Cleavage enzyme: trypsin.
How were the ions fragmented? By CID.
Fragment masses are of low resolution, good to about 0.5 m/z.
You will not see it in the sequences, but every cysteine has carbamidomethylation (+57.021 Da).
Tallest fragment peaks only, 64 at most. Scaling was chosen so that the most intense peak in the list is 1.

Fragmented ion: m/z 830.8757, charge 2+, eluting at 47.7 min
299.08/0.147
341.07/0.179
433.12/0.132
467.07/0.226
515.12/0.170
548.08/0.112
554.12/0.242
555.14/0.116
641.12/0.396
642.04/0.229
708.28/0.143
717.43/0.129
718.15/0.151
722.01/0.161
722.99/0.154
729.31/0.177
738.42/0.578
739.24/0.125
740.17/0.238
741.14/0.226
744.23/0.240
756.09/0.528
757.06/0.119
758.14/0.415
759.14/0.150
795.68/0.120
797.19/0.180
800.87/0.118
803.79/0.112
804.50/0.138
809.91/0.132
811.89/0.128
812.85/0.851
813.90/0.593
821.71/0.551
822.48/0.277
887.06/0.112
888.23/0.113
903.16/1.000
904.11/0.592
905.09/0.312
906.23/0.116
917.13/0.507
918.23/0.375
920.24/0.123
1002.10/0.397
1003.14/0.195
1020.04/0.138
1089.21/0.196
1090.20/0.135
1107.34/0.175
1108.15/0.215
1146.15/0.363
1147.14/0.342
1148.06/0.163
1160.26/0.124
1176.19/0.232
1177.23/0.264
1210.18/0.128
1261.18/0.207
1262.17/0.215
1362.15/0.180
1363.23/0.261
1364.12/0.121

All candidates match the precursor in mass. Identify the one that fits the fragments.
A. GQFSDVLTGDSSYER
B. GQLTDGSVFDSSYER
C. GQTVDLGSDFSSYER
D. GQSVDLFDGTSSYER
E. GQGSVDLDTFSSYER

Answer: B (GQLTDGSVFDSSYER).

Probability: 99%
What each peak is:
m/z 903.16: y7+
m/z 904.11: y7+ 13C
m/z 738.42: y13++
m/z 821.71: precursor-H2O++
m/z 756.09: y6+
m/z 758.14: b8+
m/z 1002.10: y8+
m/z 641.12: y5+
m/z 1146.15: y10+
m/z 1177.23: b12-NH3+
m/z 554.12: y4+ or b6-H2O+
m/z 740.17: b8-H2O+
m/z 467.07: y3+
m/z 1261.18: y11+
m/z 1089.21: y9+ or b11-H2O+
m/z 1003.14: y8+ 13C
m/z 1107.34: b11+
m/z 515.12: b5+
m/z 759.14: b8+ 13C
m/z 299.08: b3+
m/z 757.06: y6+ 13C
m/z 888.23: b9-NH3+